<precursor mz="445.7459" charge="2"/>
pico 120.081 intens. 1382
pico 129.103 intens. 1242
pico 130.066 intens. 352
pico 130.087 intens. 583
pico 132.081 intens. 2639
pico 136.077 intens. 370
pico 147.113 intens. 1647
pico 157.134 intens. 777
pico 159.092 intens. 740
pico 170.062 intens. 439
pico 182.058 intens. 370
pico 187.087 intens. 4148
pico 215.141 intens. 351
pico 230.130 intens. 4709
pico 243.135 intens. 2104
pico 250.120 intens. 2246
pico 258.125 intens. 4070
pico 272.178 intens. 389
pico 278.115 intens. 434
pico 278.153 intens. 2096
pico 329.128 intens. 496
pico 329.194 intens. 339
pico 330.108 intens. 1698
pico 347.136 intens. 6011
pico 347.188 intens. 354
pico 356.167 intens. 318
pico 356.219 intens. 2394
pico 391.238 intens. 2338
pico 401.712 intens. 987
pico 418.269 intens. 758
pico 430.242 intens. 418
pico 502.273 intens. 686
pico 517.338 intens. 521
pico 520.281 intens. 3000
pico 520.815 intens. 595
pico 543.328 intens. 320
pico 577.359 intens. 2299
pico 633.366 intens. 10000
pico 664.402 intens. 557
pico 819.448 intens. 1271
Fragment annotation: y1 (147.113), y2 (278.153), y3 (391.238), y4 (520.281), y5 (633.366), y6 (819.448), b2 (258.125), y1-H2O (129.103), y1-NH3 (130.087), y4-H2O (502.273), y6-NH3++ (401.712), a2 (230.130), internal IE-CO (215.141), internal IE (243.135), internal IEL (356.219), imm(W) (159.092)
Leading candidate: AWIELMK
How sure: 99%
Mods: none
Theoretical neutral mass: 889.4732 Da
Mass error: +4.6 ppm
Cleavages seen: 6 of 6
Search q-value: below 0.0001
From protein: Maltodextrin phosphorylase (SAMN02745219_00188, A0A1M6AL29)
Location: 674-680
Precursor neutral mass: 889.477 Da

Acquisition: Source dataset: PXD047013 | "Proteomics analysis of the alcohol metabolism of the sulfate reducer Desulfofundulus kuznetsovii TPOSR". The sample comes from Desulfofundulus sp. TPOSR. Sample details: strain: TPOSR (DSM 110707); genome: GCF_011393055.1; material: cells; treatment: lactate (20 mM) as electron donor; time: mid-exponential phase. The digestion used trypsin. The spectra come from Orbitrap Exploris 480, and fragmentation was by HCD.